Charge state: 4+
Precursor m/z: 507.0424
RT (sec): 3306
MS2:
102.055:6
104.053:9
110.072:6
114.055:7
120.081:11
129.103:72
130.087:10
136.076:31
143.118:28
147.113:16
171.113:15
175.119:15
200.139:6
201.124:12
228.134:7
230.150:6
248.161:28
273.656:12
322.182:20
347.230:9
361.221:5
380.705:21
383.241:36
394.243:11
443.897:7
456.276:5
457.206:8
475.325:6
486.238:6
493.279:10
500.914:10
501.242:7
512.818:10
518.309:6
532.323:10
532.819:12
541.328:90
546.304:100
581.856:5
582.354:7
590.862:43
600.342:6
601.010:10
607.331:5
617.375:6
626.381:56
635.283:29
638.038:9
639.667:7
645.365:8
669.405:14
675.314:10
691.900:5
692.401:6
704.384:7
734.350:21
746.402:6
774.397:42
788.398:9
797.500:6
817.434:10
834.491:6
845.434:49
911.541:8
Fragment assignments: 147.11 -> y1 +K | 248.16 -> y2 +T | 347.23 -> y3 +V | 475.33 -> y4 +K | 669.41 -> y6 +GH | 797.50 -> y7 +K | 911.54 -> y8 +N | 456.28 -> y8++ | 512.82 -> y9++ +L | 541.33 -> y10++ +G | 361.22 -> y10+++ | 590.86 -> y11++ +V | 394.24 -> y11+++ | 626.38 -> y12++ +A | 691.90 -> y13++ +M | 600.34 -> y16+++ +RYP | 638.04 -> y17+++ +L | 114.06 -> b1 +[Acetyl]-A | 383.24 -> b3 +LR | 546.30 -> b4 +Y | 273.66 -> b4++ | 322.18 -> b5++ +P | 774.40 -> b6 +M | 845.43 -> b7 +A | 129.10 -> y1-H2O | 130.09 -> y1-NH3 | 230.15 -> y2-H2O | 532.32 -> y10-H2O++ | 532.82 -> y10-NH3++ | 581.86 -> y11-H2O++ | 582.35 -> y11-NH3++ | 617.38 -> y12-H2O++ | 518.31 -> a4 | 746.40 -> a6 | 817.43 -> a7 | 143.12 -> int AV-CO | 171.11 -> int AV | 200.14 -> int LN-CO | 201.12 -> int VT | 228.13 -> int LN | 104.05 -> immonium M | 110.07 -> immonium H | 136.08 -> immonium Y | 692.40 -> y13++ isotope
Suggested sequence: [Acetyl]-ALRYPMAVGLNKGHKVTK 0.99
Mods: acetylation on the N-terminus; Explained intensity: 80%; Bond coverage: 16 of 17; Protein's organism: Homo sapiens; Measured neutral mass: 2024.140 Da

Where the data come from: The sample is from Homo sapiens. Experimental condition: strain: K562; material: cytoplasmic fraction; extract: total protein; method: nanoLC-MS/MS Q Exactive Plus, data-dependent; fraction: unfractionated. Proteins were digested with trypsin. Fragmentation was done with HCD.